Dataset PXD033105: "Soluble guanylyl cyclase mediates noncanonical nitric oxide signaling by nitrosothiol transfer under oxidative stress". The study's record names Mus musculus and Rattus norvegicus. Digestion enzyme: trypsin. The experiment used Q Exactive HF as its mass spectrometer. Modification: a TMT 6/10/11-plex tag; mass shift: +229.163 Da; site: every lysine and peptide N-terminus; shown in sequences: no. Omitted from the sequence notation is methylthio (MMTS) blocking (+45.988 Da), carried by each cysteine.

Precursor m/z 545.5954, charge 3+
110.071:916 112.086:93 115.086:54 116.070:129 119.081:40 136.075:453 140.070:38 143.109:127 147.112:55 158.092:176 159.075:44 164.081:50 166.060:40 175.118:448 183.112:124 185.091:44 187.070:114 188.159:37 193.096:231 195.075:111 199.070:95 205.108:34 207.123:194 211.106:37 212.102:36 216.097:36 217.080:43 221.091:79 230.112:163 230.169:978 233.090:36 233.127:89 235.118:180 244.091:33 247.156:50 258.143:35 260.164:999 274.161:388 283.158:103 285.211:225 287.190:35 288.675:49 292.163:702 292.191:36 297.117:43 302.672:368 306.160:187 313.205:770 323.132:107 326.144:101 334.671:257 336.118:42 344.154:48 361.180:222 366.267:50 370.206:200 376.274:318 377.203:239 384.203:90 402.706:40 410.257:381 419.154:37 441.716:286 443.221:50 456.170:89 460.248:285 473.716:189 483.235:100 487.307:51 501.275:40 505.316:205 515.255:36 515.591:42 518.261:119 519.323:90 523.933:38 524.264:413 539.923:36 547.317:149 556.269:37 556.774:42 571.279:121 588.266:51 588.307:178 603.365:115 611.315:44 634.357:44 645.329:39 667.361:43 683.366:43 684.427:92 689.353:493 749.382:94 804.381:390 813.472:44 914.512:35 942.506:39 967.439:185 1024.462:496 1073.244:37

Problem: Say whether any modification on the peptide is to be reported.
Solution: Yes: oxidation on M1.

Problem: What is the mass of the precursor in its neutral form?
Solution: A neutral mass of 1633.764 Da follows from (m/z − 1.00728) × 3.

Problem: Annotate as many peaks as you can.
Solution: {"175.118": "y1 +R", "361.180": "y3 +GE", "460.248": "y4 +V", "588.307": "y5 +Q", "689.353": "y6 +T", "804.381": "y7 +D", "967.439": "y8 +Y", "1024.462": "y9 +G", "377.203": "b1 +M[+15.9949]", "611.315": "b3 +PH", "306.160": "b3(2+)", "334.671": "b4(2+) +G", "473.716": "b6(2+) +YD", "588.266": "b8(2+) +TQ", "158.092": "y1-17", "344.154": "y3-17", "443.221": "y4-17", "571.279": "y5-17", "410.257": "b2-64", "547.317": "b3-64", "524.264": "prec-64(3+)", "539.923": "prec-17(3+)", "336.118": "internal GYD", "110.071": "H immonium", "112.086": "R-17 immonium", "136.075": "Y immonium", "230.169": "tag ion"}

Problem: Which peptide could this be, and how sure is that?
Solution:
* M[+15.9949]PHGYDTQVGER - almost certain

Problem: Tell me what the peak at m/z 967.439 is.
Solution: m/z 967.439, ion y8, the last 8 residues (YDTQVGER), charge 1+.

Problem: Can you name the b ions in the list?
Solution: b1, b3, b4, b6 and b8.

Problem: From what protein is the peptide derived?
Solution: Iron-sulfur clusters transporter ABCB7, mitochondrial (Abcb7, Q61102, Mus musculus), residues 594 to 605 (not unique: other genes encoding it, 1).